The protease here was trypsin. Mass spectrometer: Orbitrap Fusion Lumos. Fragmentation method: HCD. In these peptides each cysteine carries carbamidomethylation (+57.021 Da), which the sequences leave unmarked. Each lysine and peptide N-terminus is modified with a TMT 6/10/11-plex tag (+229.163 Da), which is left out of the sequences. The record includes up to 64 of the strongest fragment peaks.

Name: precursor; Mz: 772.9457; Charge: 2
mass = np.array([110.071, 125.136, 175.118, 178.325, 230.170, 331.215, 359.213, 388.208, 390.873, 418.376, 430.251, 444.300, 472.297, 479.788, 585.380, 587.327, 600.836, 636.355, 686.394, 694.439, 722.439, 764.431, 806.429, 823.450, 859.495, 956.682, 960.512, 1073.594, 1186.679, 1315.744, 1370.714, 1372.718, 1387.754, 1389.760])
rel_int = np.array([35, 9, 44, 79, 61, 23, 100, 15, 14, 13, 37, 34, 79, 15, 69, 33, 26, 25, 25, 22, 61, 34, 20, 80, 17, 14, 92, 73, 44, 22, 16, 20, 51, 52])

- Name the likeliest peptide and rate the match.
  EILHHVNQAVR
ID confidence: 99%

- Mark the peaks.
  175.12 y1 +R; 587.33 y5; 686.39 y6 +V; 823.45 y7 +H; 960.51 y8 +H; 1073.59 y9 +L; 1186.68 y10 +I; 359.21 b1 +E; 472.30 b2 +I; 585.38 b3 +L; 722.44 b4 +H; 859.50 b5 +H; 430.25 b5(2+); 479.79 b6(2+) +V; 600.84 b8(2+) +NQ; 636.36 b9(2+) +A; 806.43 y7-NH3; 331.22 a1; 444.30 a2; 694.44 a4; 764.43 p-NH3(2+); 388.21 internal LHH; 110.07 immonium H; 230.17 cleaved tag

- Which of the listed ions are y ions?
  y1, y5, y6, y7, y8, y9 and y10.

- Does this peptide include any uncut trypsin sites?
  No, none.

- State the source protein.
  Rho guanine nucleotide exchange factor 1 (ARHGEF1, Q92888), residues 597 to 607.